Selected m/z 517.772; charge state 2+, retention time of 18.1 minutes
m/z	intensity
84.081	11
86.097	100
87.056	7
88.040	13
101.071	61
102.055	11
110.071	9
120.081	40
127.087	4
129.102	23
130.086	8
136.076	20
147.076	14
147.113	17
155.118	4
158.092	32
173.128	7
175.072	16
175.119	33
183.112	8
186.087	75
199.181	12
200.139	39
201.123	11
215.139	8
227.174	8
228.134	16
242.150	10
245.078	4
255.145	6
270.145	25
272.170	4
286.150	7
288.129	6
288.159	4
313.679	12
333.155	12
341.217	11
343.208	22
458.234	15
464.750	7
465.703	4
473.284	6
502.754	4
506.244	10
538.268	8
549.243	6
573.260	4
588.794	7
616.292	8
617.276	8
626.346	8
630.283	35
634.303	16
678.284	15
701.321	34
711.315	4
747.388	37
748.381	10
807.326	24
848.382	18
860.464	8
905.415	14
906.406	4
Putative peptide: SSIIQTEEK 0.99
Modifications: none | Formula: C43H75N11O18 | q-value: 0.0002 | Protein: non-specific serine/threonine protein kinase (PSYICH_LOCUS4557, A0A9P0CR31) | Protein positions: 1002-1010 | Measured neutral mass: 1033.529 Da
Peaks accounted for:
84.081	11	immonium K-NH3
86.097	100	immonium L/I
87.056	7	unknown
88.040	13	unknown
101.071	61	immonium Q
102.055	11	immonium E
110.071	9	unknown
120.081	40	unknown
127.087	4	unknown
129.102	23	y1-H2O
130.086	8	y1-NH3
136.076	20	unknown
147.076	14	a2
147.113	17	y1
155.118	4	unknown
158.092	32	unknown
173.128	7	unknown
175.072	16	b2
175.119	33	unknown
183.112	8	unknown
186.087	75	unknown
199.181	12	unknown
200.139	39	unknown
201.123	11	unknown
215.139	8	unknown
227.174	8	unknown
228.134	16	unknown
242.150	10	unknown
245.078	4	unknown
255.145	6	unknown
270.145	25	b3-H2O
272.170	4	unknown
286.150	7	unknown
288.129	6	unknown
288.159	4	b3
313.679	12	unknown
333.155	12	unknown
341.217	11	unknown
343.208	22	unknown
458.234	15	unknown
464.750	7	unknown
465.703	4	unknown
473.284	6	unknown
502.754	4	unknown
506.244	10	y4
538.268	8	unknown
549.243	6	unknown
573.260	4	unknown
588.794	7	unknown
616.292	8	y5-H2O
617.276	8	y5-NH3
626.346	8	unknown
630.283	35	unknown
634.303	16	y5
678.284	15	unknown
701.321	34	unknown
711.315	4	unknown
747.388	37	y6
748.381	10	unknown
807.326	24	unknown
848.382	18	unknown
860.464	8	y7
905.415	14	unknown
906.406	4	unknown

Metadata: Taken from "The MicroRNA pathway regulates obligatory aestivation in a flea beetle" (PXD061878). Sample species: Psylliodes chrysocephalus. Sample details: material: whole body, adult females (pool of 4). The protease used was trypsin. Spectra were acquired by HCD fragmentation; the instrument was Q Exactive.